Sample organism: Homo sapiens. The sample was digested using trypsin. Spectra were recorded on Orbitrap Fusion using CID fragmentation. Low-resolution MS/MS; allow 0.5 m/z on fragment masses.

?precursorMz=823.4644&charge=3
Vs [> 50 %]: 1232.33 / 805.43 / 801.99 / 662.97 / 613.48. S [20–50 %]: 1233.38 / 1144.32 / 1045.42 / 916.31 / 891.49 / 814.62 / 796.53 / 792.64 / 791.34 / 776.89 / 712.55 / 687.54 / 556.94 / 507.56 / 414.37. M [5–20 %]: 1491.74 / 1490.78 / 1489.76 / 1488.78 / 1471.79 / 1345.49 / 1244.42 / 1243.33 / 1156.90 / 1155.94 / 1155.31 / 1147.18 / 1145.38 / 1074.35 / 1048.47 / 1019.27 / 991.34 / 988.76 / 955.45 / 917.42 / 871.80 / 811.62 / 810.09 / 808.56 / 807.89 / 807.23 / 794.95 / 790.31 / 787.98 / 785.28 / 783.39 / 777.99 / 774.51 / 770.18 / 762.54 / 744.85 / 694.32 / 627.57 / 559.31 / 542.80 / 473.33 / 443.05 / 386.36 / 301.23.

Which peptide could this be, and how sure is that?
[TMT6plex]-AK[TMT6plex]PEEVLVVENDQGEVVR
Estimated confidence: very strong, 99%

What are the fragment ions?
* 301.23 = b1
* 443.05 = b4++
* 507.56 = b5++
* 556.94 = b6++
* 559.31 = y5
* 613.48 = b7++
* 662.97 = b8++
* 687.54 = y6
* 712.55 = b9++
* 776.89 = b10++
* 785.28 = y7-NH3
* 792.64 = y14++
* 801.99 = y7
* 891.49 = b12++
* 916.31 = y8
* 917.42 = y8 iso1
* 955.45 = b13++
* 1045.42 = y9
* 1048.47 = b15++
* 1144.32 = y10
* 1145.38 = y10 iso1
* 1243.33 = y11
* 1244.42 = y11 iso1

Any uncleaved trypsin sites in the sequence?
Zero missed sites.

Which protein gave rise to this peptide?
Exportin-1 (XPO1, O14980), residues 425 to 442.

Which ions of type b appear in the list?
b1, b4, b5, b6, b7, b8, b9, b10, b12, b13 and b15.